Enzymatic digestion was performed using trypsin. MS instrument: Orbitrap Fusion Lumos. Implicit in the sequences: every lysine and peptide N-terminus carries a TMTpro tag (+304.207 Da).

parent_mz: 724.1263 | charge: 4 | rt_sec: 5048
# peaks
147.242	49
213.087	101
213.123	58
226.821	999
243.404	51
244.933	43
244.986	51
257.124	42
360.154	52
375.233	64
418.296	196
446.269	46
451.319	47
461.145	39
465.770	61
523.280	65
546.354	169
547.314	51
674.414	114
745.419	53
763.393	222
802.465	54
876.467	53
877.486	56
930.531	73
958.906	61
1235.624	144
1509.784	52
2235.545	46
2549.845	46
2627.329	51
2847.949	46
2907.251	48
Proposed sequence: IQQQQDIDNGTLPDFISETASIR
ID confidence: high, 99%
Mods: only the fixed ones; Elemental formula: C118[13C]7H202N32[15N]2O44; Calculated monoisotopic mass: 2892.4790 Da; Precursor error: -1.0 ppm; Share of listed intensity explained: 37%; Backbone bonds with an ion: 11 of 22; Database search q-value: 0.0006
Interpreted peaks:
int PDF 360.15
y3 375.23
b1 418.30
y4 446.27
b2 546.35
y5 547.31
b3 674.41
y7 763.39
b4 802.47
y8 876.47
b5 930.53
y11 1235.62